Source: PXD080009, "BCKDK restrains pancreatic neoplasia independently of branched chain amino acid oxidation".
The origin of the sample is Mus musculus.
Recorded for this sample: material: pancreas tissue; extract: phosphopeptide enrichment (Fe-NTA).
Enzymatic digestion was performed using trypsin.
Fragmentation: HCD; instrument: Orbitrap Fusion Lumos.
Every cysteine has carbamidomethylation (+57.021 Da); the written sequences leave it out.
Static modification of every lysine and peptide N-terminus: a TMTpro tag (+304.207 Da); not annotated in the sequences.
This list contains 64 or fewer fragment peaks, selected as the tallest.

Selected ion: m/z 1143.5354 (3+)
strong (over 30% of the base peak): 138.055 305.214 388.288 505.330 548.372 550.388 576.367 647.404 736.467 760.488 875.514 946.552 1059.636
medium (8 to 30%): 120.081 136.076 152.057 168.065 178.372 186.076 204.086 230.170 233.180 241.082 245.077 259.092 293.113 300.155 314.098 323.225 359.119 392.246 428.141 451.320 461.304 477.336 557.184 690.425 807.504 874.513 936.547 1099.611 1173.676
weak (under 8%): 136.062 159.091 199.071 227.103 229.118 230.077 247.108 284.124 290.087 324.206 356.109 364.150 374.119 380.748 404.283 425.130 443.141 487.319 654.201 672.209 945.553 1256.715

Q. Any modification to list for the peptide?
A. The answer is yes: phosphorylation on T10.

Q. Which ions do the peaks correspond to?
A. {"imm(Y)": 136.08, "imm(W)": 159.09, "int LD": 229.12, "int ND": 230.08, "int EE-18": 241.08, "int DE": 245.08, "int EE": 259.09, "int EY": 293.11, "int ALD": 300.16, "tag ion": 305.21, "int DEE-18": 356.11, "int DEN": 359.12, "int YEA": 364.15, "int DEE": 374.12, "b(1)": 392.25, "a(2)": 477.34, "b(2)-18": 487.32, "b(2)": 505.33, "a(3)": 548.37, "y(2)": 550.39, "b(3)": 576.37, "b(4)": 647.40, "int AWK": 690.43, "y(3)": 736.47, "b(5)": 760.49, "y(4)": 807.50, "b(6)": 875.51, "y(5)": 936.55, "b(7)": 946.55, "b(8)": 1059.64, "y(6)": 1099.61, "b(9)": 1173.68, "b(10)-98": 1256.72}

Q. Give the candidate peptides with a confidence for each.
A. SLAALDALNT[+79.9663]DDENDEEEYEAWKV
ID confidence: 95%

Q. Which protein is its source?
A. Microfibrillar-associated protein 1A (Mfap1a, C0HKD8), residues 258 to 281.

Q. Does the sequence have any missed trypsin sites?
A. 1 (after K23).

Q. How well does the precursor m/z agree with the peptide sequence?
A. The m/z calculates to 1143.5353, so the error is +0.1 ppm.